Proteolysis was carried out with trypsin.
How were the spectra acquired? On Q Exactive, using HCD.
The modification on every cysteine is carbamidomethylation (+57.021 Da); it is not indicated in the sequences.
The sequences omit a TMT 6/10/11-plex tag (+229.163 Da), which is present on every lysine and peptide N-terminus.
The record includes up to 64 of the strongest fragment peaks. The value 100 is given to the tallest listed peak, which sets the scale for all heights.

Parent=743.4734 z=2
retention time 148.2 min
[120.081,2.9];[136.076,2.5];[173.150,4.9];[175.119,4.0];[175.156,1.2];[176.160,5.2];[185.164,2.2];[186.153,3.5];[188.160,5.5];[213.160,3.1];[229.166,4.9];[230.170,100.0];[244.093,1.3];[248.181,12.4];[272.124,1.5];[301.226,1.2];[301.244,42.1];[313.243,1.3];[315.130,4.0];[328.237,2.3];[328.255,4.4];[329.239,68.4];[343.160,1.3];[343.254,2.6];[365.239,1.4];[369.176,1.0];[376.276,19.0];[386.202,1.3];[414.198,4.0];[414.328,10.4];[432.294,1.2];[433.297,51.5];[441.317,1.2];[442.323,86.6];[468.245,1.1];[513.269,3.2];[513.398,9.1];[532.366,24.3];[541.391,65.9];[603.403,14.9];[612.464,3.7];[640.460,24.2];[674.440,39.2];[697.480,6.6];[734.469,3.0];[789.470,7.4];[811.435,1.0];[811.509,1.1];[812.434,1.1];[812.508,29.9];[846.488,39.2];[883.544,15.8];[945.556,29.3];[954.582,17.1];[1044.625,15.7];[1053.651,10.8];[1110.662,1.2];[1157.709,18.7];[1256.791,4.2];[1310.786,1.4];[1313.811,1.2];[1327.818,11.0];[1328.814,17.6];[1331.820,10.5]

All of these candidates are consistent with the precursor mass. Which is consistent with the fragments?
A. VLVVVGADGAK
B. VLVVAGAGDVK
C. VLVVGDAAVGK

Answer C: VLVVGDAAVGK.

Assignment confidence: confident
Peak assignments: internal LV-CO 185.16; internal LV 213.16; intact tag 230.17; internal GDA 244.09; internal VGD 272.12; a_1 301.24; internal GDAA 315.13; b_1 329.24; internal VGDA 343.16; y_1 376.28; a_2 414.33; y_2 433.30; b_2 442.32; a_3 513.40; y_3 532.37; b_3 541.39; y_4 603.40; a_4 612.46; b_4 640.46; y_5 674.44; b_5 697.48; p-H2O 2+ 734.47; y_6 789.47; b_6 812.51; y_7 846.49; b_7 883.54; y_8 945.56; b_8 954.58; y_9 1044.63; b_9 1053.65; b_10 1110.66; y_10 1157.71